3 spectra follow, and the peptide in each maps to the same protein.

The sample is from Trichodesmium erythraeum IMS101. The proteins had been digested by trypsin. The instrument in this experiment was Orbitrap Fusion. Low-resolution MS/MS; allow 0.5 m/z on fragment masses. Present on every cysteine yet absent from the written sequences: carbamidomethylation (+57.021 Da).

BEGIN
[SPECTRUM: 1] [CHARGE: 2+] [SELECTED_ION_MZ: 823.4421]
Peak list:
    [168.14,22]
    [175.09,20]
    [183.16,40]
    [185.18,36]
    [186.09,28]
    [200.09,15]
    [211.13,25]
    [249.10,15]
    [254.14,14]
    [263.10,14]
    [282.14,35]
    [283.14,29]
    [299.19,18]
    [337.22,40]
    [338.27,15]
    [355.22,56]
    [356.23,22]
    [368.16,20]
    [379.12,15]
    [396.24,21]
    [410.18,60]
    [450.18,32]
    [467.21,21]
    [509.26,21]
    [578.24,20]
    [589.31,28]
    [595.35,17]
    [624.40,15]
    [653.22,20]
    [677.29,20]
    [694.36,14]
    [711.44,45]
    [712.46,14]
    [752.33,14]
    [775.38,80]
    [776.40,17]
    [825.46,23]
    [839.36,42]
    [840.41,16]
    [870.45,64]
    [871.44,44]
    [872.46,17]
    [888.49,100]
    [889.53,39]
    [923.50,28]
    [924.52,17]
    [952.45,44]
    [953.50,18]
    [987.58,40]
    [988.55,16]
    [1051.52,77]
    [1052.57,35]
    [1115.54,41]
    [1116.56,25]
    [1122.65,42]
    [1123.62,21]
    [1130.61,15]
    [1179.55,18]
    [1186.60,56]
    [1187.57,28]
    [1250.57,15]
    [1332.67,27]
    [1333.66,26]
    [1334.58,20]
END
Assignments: 175.09 = y1, 653.22 = y5, 752.33 = y6, 839.36 = y7, 952.45 = y8, 1051.52 = y9, 1179.55 = y10, 1250.57 = y11, 186.09 = b2, 283.14 = b3, 396.24 = b4, 467.21 = b5, 595.35 = b6, 694.36 = b7, 168.14 = b2-H2O, 379.12 = b4-NH3, 450.18 = b5-NH3, 578.24 = b6-NH3, 677.29 = b7-NH3, 368.16 = a4, 840.41 = y7+i, 953.50 = y8+i, 1052.57 = y9+i
Potential peptides:
1) ANPLAQVLSVAM[+15.9949]M[+15.9949]LR (almost certain, 99%)

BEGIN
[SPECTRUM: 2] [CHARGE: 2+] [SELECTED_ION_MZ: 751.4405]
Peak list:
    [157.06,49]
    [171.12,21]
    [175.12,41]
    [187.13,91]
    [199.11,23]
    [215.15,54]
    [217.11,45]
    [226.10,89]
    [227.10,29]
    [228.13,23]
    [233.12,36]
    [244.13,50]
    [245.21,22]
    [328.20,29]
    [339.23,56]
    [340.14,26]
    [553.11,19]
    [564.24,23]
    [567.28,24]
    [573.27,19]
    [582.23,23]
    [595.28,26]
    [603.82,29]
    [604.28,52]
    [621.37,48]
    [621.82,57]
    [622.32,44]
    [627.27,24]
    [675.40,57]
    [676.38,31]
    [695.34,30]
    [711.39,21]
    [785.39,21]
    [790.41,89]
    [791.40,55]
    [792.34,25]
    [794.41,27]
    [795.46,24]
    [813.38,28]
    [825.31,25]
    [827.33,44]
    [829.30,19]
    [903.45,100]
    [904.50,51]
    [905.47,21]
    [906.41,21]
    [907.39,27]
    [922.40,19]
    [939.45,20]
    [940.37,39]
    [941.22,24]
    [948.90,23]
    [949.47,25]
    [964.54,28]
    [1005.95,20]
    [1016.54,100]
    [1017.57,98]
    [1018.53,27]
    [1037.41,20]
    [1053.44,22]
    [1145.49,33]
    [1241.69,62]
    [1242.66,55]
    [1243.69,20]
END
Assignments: 175.12 = y1, 604.28 = y5, 675.40 = y6, 790.41 = y7, 903.45 = y8, 1016.54 = y9, 573.27 = y10^2, 1241.69 = y11, 621.82 = y11^2, 827.33 = b7, 157.06 = y1-H2O, 582.23 = b5-NH3, 233.12 = a2, 695.34 = y12^2 or b6-NH3, 676.38 = y6+i, 791.40 = y7+i, 904.50 = y8+i, 1242.66 = y11+i
Potential peptides:
1) IFPQLIDASTLKR (almost certain, 99%)

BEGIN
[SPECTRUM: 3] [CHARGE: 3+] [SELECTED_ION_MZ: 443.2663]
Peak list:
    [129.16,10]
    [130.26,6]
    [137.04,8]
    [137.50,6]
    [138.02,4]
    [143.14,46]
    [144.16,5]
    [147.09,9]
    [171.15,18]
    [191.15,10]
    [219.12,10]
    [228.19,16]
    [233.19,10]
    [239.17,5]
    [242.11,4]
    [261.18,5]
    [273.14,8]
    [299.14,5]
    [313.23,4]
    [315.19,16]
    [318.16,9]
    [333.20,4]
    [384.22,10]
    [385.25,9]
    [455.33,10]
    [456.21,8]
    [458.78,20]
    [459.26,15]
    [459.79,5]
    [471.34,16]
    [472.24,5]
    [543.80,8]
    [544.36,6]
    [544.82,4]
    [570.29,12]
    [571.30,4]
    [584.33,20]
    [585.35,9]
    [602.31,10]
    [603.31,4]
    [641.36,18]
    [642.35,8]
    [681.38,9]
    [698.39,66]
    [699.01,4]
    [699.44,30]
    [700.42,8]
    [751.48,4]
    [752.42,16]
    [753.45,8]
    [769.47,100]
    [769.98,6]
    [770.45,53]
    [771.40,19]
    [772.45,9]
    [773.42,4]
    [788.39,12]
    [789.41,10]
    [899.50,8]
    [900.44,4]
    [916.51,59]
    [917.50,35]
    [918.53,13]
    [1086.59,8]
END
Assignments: 147.09 = y1, 315.19 = y3, 471.34 = y4, 584.33 = y5, 698.39 = y6, 769.47 = y7, 916.51 = y8, 458.78 = y8^2, 1086.59 = y10, 543.80 = y10^2, 242.11 = b3, 299.14 = b4, 681.38 = y6-NH3, 752.42 = y7-NH3, 899.50 = y8-NH3, 384.22 = a5, 129.16 = b2 or y1-H2O, 472.24 = y4+i, 585.35 = y5+i, 753.45 = y7-NH3+i, 900.44 = y8-NH3+i, 917.50 = y8+i
Potential peptides:
1) AGLGLFANLRPAK (almost certain, 99%)

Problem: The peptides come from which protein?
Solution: 3-isopropylmalate dehydrogenase (leuB, Q10WI3).

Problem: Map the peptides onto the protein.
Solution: AGLGLFANLRPAK (98-110), IFPQLIDASTLKR (111-123), ANPLAQVLSVAMMLR (294-308).

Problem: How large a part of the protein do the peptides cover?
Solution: 41 of 360 residues, which is 11%.